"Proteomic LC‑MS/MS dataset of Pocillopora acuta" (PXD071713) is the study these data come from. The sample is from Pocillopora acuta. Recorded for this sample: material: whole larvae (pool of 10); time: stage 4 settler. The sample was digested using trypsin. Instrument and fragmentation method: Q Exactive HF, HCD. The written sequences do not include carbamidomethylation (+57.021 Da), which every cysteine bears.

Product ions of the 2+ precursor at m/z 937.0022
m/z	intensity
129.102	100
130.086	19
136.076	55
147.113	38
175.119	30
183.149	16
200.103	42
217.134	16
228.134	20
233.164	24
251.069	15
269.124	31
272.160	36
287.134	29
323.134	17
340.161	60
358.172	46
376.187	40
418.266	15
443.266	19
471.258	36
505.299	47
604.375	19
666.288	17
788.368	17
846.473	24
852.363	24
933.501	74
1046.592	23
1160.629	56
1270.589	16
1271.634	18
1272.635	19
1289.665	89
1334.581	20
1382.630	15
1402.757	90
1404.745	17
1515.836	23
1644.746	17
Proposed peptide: AQSAIIENLSNQVSTAVK - confident
Modifications: none
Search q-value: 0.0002
Observed mass: 1871.990 Da
Order not shown by the fragments: A1-Q2, N11-V13, T15-V17
Marked peaks:
y1-H2O 129.10
y1-NH3 130.09
y1 147.11
b2 200.10
int. NL 228.13
b3-H2O 269.12
int. SAI 272.16
b3 287.13
b4-H2O 340.16
b4 358.17
y4 418.27
b5 471.26
y5 505.30
y8 846.47
y9 933.50
y10 1046.59
y11 1160.63
y12-NH3 1272.64
y12 1289.67
y13 1402.76
y14 1515.84